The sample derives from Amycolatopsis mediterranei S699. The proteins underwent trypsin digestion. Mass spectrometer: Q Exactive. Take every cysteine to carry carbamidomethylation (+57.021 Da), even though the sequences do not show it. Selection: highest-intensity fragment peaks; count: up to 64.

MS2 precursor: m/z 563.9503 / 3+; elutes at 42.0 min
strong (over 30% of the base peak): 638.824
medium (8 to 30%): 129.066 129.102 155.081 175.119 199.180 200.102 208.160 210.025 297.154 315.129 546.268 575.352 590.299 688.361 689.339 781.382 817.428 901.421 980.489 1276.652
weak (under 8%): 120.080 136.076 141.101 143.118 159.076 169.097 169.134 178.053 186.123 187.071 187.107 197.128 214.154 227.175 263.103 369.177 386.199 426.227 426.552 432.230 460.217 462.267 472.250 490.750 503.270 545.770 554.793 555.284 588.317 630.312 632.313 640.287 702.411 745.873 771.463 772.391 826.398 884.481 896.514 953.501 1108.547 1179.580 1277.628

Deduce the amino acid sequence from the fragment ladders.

Given a precursor m/z of 563.9503 and a charge of 3+, the neutral mass equals 1688.829 Da.

The y ions, taken from the C-terminus, build up from water plus a proton (19.018):
y1 175.119: +156.101 = R
y3 432.230: +257.111 = a mass that would fit A + W, or E + Q
y4 503.270: +71.040 = A
y5 632.313: +129.043 = E
y6 689.339: +57.026 = G
y7 817.428: +128.089 = K
y8 980.489: +163.061 = Y
y9 1108.547: +128.058 = Q
y10 1179.580: +71.033 = A
y11 1276.652: +97.072 = P
Taking the last y ion from MH+ leaves 413.18 = a gap that this step does not resolve

Stepping through the b ions from the N-terminus, beginning from a proton (1.007):
b(n) 129.066: +128.059 = a mass that would fit Q, or A + G
b(n) 200.102: +71.036 = A
b(n) 315.129: +115.027 = D

b 315.129 plus y 1276.652 differs from the neutral mass plus two protons by 99.06 = V

What the steps support is <128.059>ADVPAQYKGEA<257.111>R; they leave the rest open.

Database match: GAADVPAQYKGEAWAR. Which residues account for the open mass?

128.059 Da is GA, whose residues add up to 128.059.
257.111 Da is WA, whose residues add up to 257.116.
Peptide mass: 1688.827 Da (calculated).

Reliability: 99%
Matched peaks:
b_2 129.066
Imm-Y 136.076
internal PA-CO 141.101
internal AD-CO 159.076
internal PA 169.097
internal VP-CO 169.134
y_1 175.119
internal KG 186.123
internal AD 187.071
internal VP 197.128
b_3 200.102
internal PAQ 297.154
b_4 315.129
y_3 432.230
internal PAQY 460.217
y_8 2+ 490.750
y_4 503.270
y_9-H2O 2+ 545.770
y_9-NH3 2+ 546.268
y_10 2+ 590.299
y_11-NH3 2+ 630.312
y_5 632.313
y_11 2+ 638.824
y_12 2+ 688.361
y_6 689.339
y_13 2+ 745.873
y_14-H2O 2+ 772.391
y_14 2+ 781.382
y_7 817.428
y_8 980.489
y_9 1108.547
y_10 1179.580
y_11 1276.652